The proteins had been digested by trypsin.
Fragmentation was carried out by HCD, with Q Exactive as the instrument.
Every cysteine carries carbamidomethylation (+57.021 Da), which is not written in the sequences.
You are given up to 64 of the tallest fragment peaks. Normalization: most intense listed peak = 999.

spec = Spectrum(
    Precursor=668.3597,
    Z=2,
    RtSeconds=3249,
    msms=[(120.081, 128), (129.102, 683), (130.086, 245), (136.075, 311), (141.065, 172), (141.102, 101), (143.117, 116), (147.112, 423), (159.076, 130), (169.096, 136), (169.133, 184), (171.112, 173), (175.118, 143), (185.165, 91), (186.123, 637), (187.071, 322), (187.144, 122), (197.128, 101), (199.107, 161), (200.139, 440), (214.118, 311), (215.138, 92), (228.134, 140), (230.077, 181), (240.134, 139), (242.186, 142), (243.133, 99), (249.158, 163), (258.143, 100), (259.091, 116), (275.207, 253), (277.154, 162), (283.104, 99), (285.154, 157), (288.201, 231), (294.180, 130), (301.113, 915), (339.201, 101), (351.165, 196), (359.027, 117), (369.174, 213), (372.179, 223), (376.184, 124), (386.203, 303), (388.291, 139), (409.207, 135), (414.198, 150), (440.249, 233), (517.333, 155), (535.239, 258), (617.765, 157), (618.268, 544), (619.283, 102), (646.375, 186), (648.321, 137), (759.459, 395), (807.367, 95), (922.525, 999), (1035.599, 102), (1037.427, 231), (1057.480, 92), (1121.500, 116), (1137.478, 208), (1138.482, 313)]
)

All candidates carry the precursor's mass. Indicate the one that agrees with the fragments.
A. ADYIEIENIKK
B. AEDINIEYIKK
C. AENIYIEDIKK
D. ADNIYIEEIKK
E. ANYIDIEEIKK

Choice D (ADNIYIEEIKK).

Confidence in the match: 99%
Marked peaks:
129.102 y1-H2O+
130.086 y1-NH3+
136.075 imm(Y)
147.112 y1+
159.076 a2+
187.071 b2+
275.207 y2+
283.104 b3-H2O+
301.113 b3+
386.203 a4+
388.291 y3+
414.198 b4+
517.333 y4+
535.239 int YIEE
646.375 y5+
759.459 y6+
922.525 y7+
1035.599 y8+